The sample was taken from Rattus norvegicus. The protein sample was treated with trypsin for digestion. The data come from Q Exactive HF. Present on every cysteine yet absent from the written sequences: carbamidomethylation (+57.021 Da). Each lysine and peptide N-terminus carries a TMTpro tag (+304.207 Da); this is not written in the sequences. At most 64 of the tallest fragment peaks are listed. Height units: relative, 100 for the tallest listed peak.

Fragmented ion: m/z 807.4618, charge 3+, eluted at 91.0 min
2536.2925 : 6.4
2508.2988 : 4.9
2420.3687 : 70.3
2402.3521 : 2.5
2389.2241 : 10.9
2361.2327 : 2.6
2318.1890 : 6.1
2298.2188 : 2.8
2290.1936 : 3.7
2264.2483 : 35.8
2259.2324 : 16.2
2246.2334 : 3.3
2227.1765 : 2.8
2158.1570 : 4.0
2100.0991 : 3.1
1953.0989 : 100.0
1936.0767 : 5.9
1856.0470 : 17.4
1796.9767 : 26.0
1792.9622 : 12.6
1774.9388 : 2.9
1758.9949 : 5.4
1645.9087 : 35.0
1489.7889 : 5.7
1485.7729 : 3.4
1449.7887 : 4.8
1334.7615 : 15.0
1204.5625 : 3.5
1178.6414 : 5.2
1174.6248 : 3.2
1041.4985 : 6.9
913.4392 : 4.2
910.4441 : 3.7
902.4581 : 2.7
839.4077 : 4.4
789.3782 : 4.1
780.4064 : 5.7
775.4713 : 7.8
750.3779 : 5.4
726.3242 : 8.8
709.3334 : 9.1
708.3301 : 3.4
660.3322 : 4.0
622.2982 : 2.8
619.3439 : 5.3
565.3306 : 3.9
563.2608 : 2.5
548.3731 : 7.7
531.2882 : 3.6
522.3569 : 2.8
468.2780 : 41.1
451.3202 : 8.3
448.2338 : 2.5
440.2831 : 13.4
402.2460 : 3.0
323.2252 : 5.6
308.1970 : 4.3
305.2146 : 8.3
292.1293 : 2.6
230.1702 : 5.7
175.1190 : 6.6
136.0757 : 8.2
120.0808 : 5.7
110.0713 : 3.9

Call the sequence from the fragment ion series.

The neutral mass of the precursor (m/z 807.4618, 3+) is 2419.364 Da.

In the y series, reading runs from the C-terminus and begins at water plus a proton (19.018):
y1 175.1190: +156.1012 = R
y3 402.2460: +227.1270 = perhaps A + R, or L/I + N, or Q + V (order unknown)
y4 531.2882: +129.0422 = E
y5 660.3322: +129.0440 = E
y6 789.3782: +129.0460 = E
y7 902.4581: +113.0799 = L/I
y8 1334.7615: +432.3034 = K(+304.21)
y9 1449.7887: +115.0272 = D
y11 1645.9087: +196.1200 = perhaps P + V (order unknown)
y12 1758.9949: +113.0862 = L/I
y13 1856.0470: +97.0521 = P
y14 1953.0989: +97.0519 = P
Gap between the last y ion and the whole peptide (MH+): 467.27 = Y with the terminal +304.21

Take a proton (1.007) as the start and read the b series from the N-terminus:
b1 468.2780: +467.2707 = Y with the terminal +304.21
b2 565.3306: +97.0526 = P
b4 775.4713: +210.1407 = perhaps L/I + P (order unknown)

From these steps alone: YPPL(196.1200 Da)DKLEEE(227.1270 Da)R. Leu and Ile weigh the same, so both are written L.

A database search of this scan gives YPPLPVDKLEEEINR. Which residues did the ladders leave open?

PV weighs 196.121, for the gap of 196.1200.
IN weighs 227.127, for the gap of 227.1270.
Total: 2419.361 Da calculated, 2419.364 Da from the precursor.

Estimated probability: 99%
Marked peaks: imm(Y) (136.0757), y1 (175.1190), tag ion (305.2146), internal PPL (308.1970), y3 (402.2460), a1 (440.2831), b1 (468.2780), y4 (531.2882), b2 (565.3306), internal PPLPVD (619.3439), y5 (660.3322), b4 (775.4713), y6 (789.3782), y7 (902.4581), y8 (1334.7615), y9 (1449.7887), y11 (1645.9087), y12 (1758.9949), y13 (1856.0470), y14-17 (1936.0767), y14 (1953.0989), precursor (2420.3687)